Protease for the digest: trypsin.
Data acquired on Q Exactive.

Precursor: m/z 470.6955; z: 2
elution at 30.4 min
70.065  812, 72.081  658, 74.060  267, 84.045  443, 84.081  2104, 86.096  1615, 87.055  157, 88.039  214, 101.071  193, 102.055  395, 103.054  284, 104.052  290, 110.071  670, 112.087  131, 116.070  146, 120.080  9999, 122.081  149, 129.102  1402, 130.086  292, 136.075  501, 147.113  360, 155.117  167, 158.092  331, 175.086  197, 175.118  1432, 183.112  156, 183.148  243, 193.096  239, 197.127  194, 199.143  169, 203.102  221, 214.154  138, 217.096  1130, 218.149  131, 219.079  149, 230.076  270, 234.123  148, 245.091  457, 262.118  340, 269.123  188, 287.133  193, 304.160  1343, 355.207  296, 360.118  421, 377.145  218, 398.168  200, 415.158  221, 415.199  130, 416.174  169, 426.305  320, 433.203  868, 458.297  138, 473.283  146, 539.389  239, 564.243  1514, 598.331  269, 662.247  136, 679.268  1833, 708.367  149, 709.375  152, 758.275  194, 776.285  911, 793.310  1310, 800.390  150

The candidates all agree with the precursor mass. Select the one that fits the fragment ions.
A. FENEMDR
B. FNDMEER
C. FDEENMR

Choice B, FNDMEER.

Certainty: 0.99
Identified fragments: y1 at 175.118, y2 at 304.160, y3 at 433.203, y4 at 564.243, y5 at 679.268, y6 at 793.310, b2 at 262.118, b3 at 377.145, y1-NH3 at 158.092, y2-NH3 at 287.133, y3-NH3 at 416.174, y5-NH3 at 662.247, y6-NH3 at 776.285, b2-NH3 at 245.091, b3-NH3 at 360.118, a2 at 234.123, internal ND at 230.076, immonium E-H2O at 84.045, immonium N at 87.055, immonium D at 88.039, immonium E at 102.055, immonium M at 104.052, immonium R-NH3 at 112.087, immonium F at 120.080